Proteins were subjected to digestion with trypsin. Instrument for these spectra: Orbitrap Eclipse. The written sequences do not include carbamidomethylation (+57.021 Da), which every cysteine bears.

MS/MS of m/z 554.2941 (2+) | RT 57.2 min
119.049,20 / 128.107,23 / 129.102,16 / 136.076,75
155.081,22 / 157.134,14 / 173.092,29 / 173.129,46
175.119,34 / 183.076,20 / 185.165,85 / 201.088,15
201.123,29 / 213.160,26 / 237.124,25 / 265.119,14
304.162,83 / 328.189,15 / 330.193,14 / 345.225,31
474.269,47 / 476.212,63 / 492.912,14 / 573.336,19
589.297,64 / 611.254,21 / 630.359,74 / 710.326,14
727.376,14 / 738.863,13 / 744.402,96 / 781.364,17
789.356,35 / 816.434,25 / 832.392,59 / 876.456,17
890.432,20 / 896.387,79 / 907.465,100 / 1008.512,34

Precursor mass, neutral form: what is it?
(m/z − 1.00728) × 2 = 1106.574 Da.

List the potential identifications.
VTYNGVEIGR
Reliability: high

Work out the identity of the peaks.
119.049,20 ? / 128.107,23 ? / 129.102,16 ? / 136.076,75 immonium Y
155.081,22 ? / 157.134,14 ? / 173.092,29 ? / 173.129,46 a2
175.119,34 y1 / 183.076,20 ? / 185.165,85 ? / 201.088,15 ?
201.123,29 b2 / 213.160,26 ? / 237.124,25 internal TY-28 / 265.119,14 internal TY
304.162,83 ? / 328.189,15 ? / 330.193,14 ? / 345.225,31 y3
474.269,47 y4 / 476.212,63 ? / 492.912,14 ? / 573.336,19 y5
589.297,64 ? / 611.254,21 ? / 630.359,74 y6 / 710.326,14 ?
727.376,14 y7-17 / 738.863,13 ? / 744.402,96 y7 / 781.364,17 ?
789.356,35 ? / 816.434,25 ? / 832.392,59 ? / 876.456,17 b8
890.432,20 y8-17 / 896.387,79 ? / 907.465,100 y8 / 1008.512,34 y9
Probable second peptide in the scan: LVDAVAM(ox)MDK, 2+, precursor 554.77. Ions: b2 213.160, b3 328.189, y5 611.254, y6 710.326, y7 781.364, y8 896.387